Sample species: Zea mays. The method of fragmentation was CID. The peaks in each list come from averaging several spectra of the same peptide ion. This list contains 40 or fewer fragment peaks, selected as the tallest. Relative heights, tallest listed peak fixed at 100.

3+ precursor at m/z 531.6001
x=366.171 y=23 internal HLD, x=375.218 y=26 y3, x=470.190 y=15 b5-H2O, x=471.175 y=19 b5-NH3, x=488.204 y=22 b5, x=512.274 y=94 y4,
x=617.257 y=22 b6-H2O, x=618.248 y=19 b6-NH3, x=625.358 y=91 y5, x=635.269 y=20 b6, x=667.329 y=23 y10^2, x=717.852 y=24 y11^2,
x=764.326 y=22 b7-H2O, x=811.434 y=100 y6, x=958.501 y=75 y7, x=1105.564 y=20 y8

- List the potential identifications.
  TGTNNFFWIHLDK - 0.99